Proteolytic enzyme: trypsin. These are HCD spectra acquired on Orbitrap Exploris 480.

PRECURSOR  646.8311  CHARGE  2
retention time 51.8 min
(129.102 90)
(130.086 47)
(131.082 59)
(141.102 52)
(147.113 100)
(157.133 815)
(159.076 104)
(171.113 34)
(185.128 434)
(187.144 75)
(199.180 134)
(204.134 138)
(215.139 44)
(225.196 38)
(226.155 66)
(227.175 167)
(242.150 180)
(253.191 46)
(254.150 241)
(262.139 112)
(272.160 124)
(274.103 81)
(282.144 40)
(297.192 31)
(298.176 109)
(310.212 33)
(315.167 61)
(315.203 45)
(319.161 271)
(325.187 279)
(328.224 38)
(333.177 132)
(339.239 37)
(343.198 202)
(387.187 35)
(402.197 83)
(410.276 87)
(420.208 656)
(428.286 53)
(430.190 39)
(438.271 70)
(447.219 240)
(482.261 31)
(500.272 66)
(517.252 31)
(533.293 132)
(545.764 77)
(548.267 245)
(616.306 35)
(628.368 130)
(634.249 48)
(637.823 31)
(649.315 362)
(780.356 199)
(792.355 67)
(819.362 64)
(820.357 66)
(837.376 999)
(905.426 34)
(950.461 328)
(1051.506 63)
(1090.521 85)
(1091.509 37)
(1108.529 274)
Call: ALGTLGMTTNE(cam)K, moderate, 75%; or none of these, very low, 25%
Fragment assignments: y(7) at 837.376, a(2) at 157.133, b(2) at 185.128, y(5) at 649.315, y(8) at 950.461, b(4)-H2O at 325.187, y(10) at 1108.529, y(4) at 548.267, int. LGT-H2O at 254.150, y(3) at 447.219, b(4) at 343.198, y(6) at 780.356, b(3) at 242.150, y(2) at 333.177, int. LGT at 272.160, int. GT at 159.076, y(1) at 147.113, y(1)-H2O at 129.102, y(10)-H2O at 1090.521, y(10)-H2O^2+ at 545.764, int. TL-CO at 187.144, b(5)-H2O at 438.271, y(7)-NH3 at 820.357, y(7)-H2O at 819.362, y(9) at 1051.506, y(2)-H2O at 315.167, int. GT-CO at 131.082, y(1)-NH3 at 130.086, a(4) at 315.203, int. TL at 215.139, y(3)-NH3 at 430.190, y(10)-NH3 at 1091.509, int. LG at 171.113, y(9)-H2O^2+ at 517.252, precursor-H2O^2+ at 637.823